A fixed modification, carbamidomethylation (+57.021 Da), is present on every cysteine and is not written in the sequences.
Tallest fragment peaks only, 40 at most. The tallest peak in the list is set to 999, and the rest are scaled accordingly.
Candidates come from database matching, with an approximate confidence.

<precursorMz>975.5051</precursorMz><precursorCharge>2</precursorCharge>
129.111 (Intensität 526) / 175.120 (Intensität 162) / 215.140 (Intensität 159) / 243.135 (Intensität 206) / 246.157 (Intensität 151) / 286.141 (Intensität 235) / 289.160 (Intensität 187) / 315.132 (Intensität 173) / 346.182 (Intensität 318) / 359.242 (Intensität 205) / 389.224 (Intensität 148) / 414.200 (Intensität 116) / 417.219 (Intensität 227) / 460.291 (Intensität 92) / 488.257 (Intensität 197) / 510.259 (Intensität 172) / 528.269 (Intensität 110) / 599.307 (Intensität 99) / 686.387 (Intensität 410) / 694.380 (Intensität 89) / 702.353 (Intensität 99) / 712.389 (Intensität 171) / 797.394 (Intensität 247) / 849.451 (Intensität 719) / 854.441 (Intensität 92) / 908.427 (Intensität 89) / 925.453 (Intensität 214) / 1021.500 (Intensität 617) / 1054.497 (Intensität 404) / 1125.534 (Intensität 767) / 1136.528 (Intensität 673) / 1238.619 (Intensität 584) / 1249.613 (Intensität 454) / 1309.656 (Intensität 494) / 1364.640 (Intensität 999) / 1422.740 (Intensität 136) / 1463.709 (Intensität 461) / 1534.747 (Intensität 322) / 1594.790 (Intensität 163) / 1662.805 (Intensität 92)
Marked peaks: {"175.120": "y1", "246.157": "y2", "359.242": "y3", "797.394": "y7", "925.453": "y8", "1054.497": "y9", "1125.534": "y10", "1238.619": "y11", "1309.656": "y12", "1422.740": "y13", "1594.790": "y15", "854.441": "y16²⁺", "243.135": "b2", "528.269": "b5", "712.389": "b7", "908.427": "y8-NH3", "510.259": "b5-H2O", "694.380": "b7-H2O", "215.140": "a2", "286.141": "internal LGD", "315.132": "internal EQG"}
Ranking:
  ELLGDLALAEQGHEDIAR, almost certain
Formula: C83H136N24O30 | Theoretical neutral mass: 1948.9854 Da | Explained intensity: 43% | Backbone bonds with an ion: 12 of 17 | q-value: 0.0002 | Protein match: Hypothetical conserved protein (RHE_CH00257, Q2KDK6) | Residues: 137-154 | Observed mass: 1948.996 Da | Order taken from the database: E1-L2, G4-D5, G12-D15

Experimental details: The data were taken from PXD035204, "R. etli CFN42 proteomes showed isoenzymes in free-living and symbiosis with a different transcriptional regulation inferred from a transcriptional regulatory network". The sample was prepared from Rhizobium etli CFN 42. Cells lysed in urea/CHAPS, reduced, alkylated with IAA, ethanol-precipitated, lysines chemically acetylated, trypsin-digested, SDC removed; nano-LC-MS/MS on Orbitrap, MaxQuant label-free identification. Experimental condition: strain: CFN42; material: bacteroids from root nodules; setting: symbiosis with Phaseolus vulgaris; time: 18 days post-inoculation. For digestion, trypsin was used. Mass spectrometer LTQ, fragmentation HCD.